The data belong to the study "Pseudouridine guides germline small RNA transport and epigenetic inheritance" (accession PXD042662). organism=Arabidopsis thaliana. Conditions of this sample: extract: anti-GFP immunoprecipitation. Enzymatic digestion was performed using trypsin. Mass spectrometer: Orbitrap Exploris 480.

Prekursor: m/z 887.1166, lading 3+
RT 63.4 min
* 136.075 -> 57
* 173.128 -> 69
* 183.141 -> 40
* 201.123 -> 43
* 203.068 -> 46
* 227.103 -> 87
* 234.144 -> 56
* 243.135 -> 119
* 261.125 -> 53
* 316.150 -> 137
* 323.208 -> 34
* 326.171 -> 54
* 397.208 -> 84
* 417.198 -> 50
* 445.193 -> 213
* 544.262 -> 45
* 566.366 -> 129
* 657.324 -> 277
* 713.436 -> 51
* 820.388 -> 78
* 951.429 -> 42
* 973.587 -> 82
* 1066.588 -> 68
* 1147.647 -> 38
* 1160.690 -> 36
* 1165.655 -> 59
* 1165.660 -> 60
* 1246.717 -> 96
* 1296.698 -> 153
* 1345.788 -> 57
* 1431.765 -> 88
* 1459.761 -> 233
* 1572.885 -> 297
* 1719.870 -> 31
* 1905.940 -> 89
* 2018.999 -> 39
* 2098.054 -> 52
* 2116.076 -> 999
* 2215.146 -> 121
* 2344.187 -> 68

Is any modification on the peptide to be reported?
None.

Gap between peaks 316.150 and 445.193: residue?
Delta = 129.043; match: glutamate (E) (residue mass 129.043).

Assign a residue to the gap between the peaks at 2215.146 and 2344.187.
Delta = 129.041; match: glutamate (E) (residue mass 129.043).

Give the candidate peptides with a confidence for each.
SDLEVPIAIRPTSETVMYPYYSK (0.99)

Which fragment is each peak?
136.075 imm. Y, 173.128 int. TV-CO, 201.123 int. TV, 203.068 b2, 234.144 y2, 243.135 int. LE, 261.125 int. YP, 316.150 b3, 326.171 int. EVP, 397.208 y3, 417.198 a4, 445.193 b4, 544.262 b5, 657.324 y5, 820.388 y6, 951.429 y7, 1905.940 y16, 2098.054 y18-H2O, 2116.076 y18, 2215.146 y19, 2344.187 y20

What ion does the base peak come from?
m/z 2116.076 is due to y18, that is, the last 18 residues (PIAIRPTSETVMYPYYSK), charge 1+.

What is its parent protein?
Proline--tRNA ligase, cytoplasmic (At3g62120, Q9M1R2), residues 143 to 165; number of other genes with the same peptide: 3.

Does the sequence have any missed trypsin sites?
Zero missed sites.